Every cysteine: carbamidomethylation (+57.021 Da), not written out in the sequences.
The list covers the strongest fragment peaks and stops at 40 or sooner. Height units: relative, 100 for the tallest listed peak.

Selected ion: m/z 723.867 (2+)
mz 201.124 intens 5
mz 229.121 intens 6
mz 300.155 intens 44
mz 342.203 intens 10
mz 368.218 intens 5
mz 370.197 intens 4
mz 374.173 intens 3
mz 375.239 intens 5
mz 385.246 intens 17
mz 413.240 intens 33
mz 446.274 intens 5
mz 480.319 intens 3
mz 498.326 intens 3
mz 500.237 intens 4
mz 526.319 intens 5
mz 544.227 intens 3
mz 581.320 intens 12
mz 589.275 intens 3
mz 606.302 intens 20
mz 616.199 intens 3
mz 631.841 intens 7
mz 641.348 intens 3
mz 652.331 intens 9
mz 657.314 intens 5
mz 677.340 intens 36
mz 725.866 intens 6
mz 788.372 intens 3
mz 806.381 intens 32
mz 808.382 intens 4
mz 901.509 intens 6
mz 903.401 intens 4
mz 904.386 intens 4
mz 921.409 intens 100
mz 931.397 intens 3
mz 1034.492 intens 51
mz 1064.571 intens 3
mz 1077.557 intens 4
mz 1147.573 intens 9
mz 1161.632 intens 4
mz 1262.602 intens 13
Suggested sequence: AIDLIDEACASIR [secure, 99%]
Mods: only the fixed ones; Molecular formula: C60H103N17O22S; Monoisotopic mass: 1445.7184 Da
What each peak is:
921.409 → y8
1034.492 → y9
300.155 → b3
677.340 → y6
413.240 → b4
806.381 → y7
606.302 → y5
385.246 → a4
1262.602 → y11
342.203 → int. IDL
1147.573 → y10
201.124 → int. SI
375.239 → y3
446.274 → y4
526.319 → b5
904.386 → y8-NH3
903.401 → y8-H2O
788.372 → y7-H2O
641.348 → b6
589.275 → y5-NH3
498.326 → a5

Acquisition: Species: Adineta vaga. Sample conditions: material: whole animal soluble protein extract. Protein digestion was performed with trypsin. MS/MS acquired on timsTOF Pro.